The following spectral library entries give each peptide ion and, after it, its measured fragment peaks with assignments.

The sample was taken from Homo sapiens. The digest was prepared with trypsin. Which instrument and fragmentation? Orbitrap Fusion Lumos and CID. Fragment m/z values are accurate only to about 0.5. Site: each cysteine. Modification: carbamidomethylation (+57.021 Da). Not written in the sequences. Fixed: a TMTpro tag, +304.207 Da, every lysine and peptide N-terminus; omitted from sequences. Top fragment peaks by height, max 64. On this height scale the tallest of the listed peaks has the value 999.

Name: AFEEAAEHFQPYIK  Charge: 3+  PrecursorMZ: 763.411
```text
418.32 ... 27
451.36 ... 118 <y1>
467.81 ... 38
506.11 ... 33
555.76 ... 64
563.40 ... 30
564.29 ... 49 <y2>
581.09 ... 39
581.71 ... 31
595.17 ... 522 <b8++>
612.31 ... 68
618.85 ... 70 <y7++>
626.68 ... 32
646.45 ... 36
650.29 ... 28
652.20 ... 42 <b3>
654.80 ... 76
660.22 ... 35
661.16 ... 36
668.80 ... 428 <b9++>
677.20 ... 162
702.98 ... 30
712.74 ... 44
718.87 ... 108 <y9++>
727.23 ... 42
728.22 ... 58
732.79 ... 999 <b10++>
734.16 ... 28
735.29 ... 27
745.04 ... 105
745.97 ... 30
748.93 ... 38
754.33 ... 69 <y10++>
757.34 ... 41
781.19 ... 52
812.28 ... 29
813.13 ... 36
823.36 ... 40
824.42 ... 824 <y4>
825.48 ... 95 <y4 M+1>
848.89 ... 35
862.21 ... 48
863.11 ... 27
905.26 ... 52
919.53 ... 75 <b13++>
923.33 ... 36 <b6>
934.28 ... 62
935.46 ... 174 <y5-NH3>
936.53 ... 30 <y5-NH3 M+1>
952.49 ... 109 <y5>
953.47 ... 27 <y5 M+1>
956.94 ... 34 <y13++>
1029.91 ... 34
1052.61 ... 199 <b7>
1058.56 ... 31
1064.86 ... 43
1066.02 ... 208
1067.12 ... 180
1067.87 ... 35
1072.10 ... 27
1099.53 ... 88 <y6>
1110.43 ... 38
1223.45 ... 34
1236.54 ... 28 <y7>
```
Confidence in the match: almost certain

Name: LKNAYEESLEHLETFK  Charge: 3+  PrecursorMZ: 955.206
```text
451.32 ... 102 <y1>
539.57 ... 84 <y6++>
540.28 ... 26
598.27 ... 66 <y2>
599.57 ... 36
664.39 ... 42 <b6++>
699.23 ... 205 <y3>
704.16 ... 38
728.84 ... 75 <b7++>
763.17 ... 39
772.44 ... 89 <b8++>
809.86 ... 45
810.50 ... 34
819.99 ... 80 <b9-H2O++>
828.47 ... 343 <y4>
853.55 ... 38
890.69 ... 27
893.48 ... 430 <b10++>
896.80 ... 32
914.69 ... 34
921.89 ... 198
923.29 ... 30
924.90 ... 90
930.56 ... 30
934.96 ... 75
937.16 ... 64
939.59 ... 27
941.52 ... 193 <y5>
943.12 ... 28
946.05 ... 36
962.05 ... 157 <b11++>
1004.33 ... 50
1011.39 ... 34
1018.33 ... 159 <b12++>
1019.34 ... 28
1064.61 ... 34
1078.44 ... 116 <y6>
1082.85 ... 162 <b13++>
1083.49 ... 160
1111.71 ... 31
1117.18 ... 40
1124.53 ... 125 <b14-H2O++>
1133.74 ... 100 <b14++>
1144.34 ... 29
1197.48 ... 29
1198.18 ... 110 <b15-H2O++>
1207.42 ... 160 <y7 or b15++>
1316.99 ... 27
1317.74 ... 55
1332.46 ... 28
1336.93 ... 30
1343.95 ... 29
1344.70 ... 35
1345.87 ... 171
1352.95 ... 101
1353.64 ... 51
1354.73 ... 999
1356.39 ... 37
1368.05 ... 39
1456.78 ... 56 <b7>
1536.74 ... 28 <y10>
1630.65 ... 38
1656.80 ... 32 <b9>
1785.89 ... 63 <b10>
```
Confidence in the match: almost certain

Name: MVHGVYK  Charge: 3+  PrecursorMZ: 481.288
```text
199.13 ... 15
227.12 ... 22
307.70 ... 63 <y2++>
314.70 ... 13
322.73 ... 76
336.03 ... 21
336.72 ... 380 <b3++>
351.31 ... 21
364.44 ... 18
365.24 ... 999 <b4++>
373.81 ... 12
376.73 ... 14
385.85 ... 10
388.27 ... 15
391.73 ... 13
400.74 ... 435
401.79 ... 10
405.75 ... 39 <b5-H2O++>
414.02 ... 22
414.79 ... 821 <b5++>
436.17 ... 52 <b1>
437.48 ... 14
442.55 ... 31
444.17 ... 10
450.40 ... 25
451.28 ... 253 <y1>
452.34 ... 31 <y1 M+1>
454.36 ... 100 <y5++>
458.01 ... 13
459.09 ... 11
463.04 ... 18
464.92 ... 18
467.02 ... 14
469.40 ... 18
472.13 ... 23
475.19 ... 135 <precursor-H2O+++>
475.83 ... 15
496.28 ... 144 <b6++>
505.21 ... 23
507.13 ... 10
534.12 ... 12
535.15 ... 221 <b2>
536.08 ... 37 <b2 M+1>
551.32 ... 36
606.87 ... 17
607.65 ... 60
608.35 ... 81
613.21 ... 39
614.28 ... 710 <y2>
615.18 ... 100 <y2 M+1>
641.20 ... 17
642.89 ... 130
643.90 ... 195
663.35 ... 18
672.17 ... 80 <b3>
713.36 ... 86 <y3>
714.27 ... 19 <y3 M+1>
769.37 ... 17
770.37 ... 220 <y4>
771.56 ... 37 <y4 M+1>
828.38 ... 10
```
Confidence in the match: almost certain

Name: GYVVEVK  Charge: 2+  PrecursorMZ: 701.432
```text
230.20 ... 33
305.15 ... 36
362.24 ... 69 <b1>
377.07 ... 20
451.27 ... 217 <y1>
452.15 ... 76 <y1 M+1>
498.13 ... 26
509.61 ... 17
525.35 ... 140 <b2>
526.40 ... 62 <b2 M+1>
550.28 ... 168 <y2>
551.25 ... 135
556.94 ... 14
587.22 ... 23
596.41 ... 31 <a3>
597.37 ... 17
610.10 ... 16
612.47 ... 16
624.23 ... 178 <b3>
625.33 ... 137
661.26 ... 18
665.87 ... 45
667.03 ... 22
668.11 ... 16
673.90 ... 18
675.48 ... 34
679.40 ... 146 <y3>
680.28 ... 103
690.12 ... 19
692.79 ... 123
695.73 ... 39
723.39 ... 105 <b4>
724.38 ... 121
735.43 ... 27
736.40 ... 15
774.54 ... 15
778.49 ... 79 <y4>
779.40 ... 145
816.52 ... 16
827.62 ... 37
852.26 ... 124 <b5>
853.41 ... 188
877.63 ... 98 <y5>
878.64 ... 28 <y5 M+1>
921.86 ... 21
951.46 ... 89 <b6>
952.39 ... 139
970.51 ... 47
973.81 ... 24
1041.35 ... 84
1098.67 ... 61
1172.43 ... 33
1173.69 ... 142
1174.86 ... 24
1229.70 ... 16
1230.31 ... 14
1243.53 ... 23
1244.71 ... 85
1245.58 ... 320
1246.57 ... 258
1247.79 ... 999
1249.42 ... 44
1275.76 ... 24
1277.02 ... 17
```
Confidence in the match: almost certain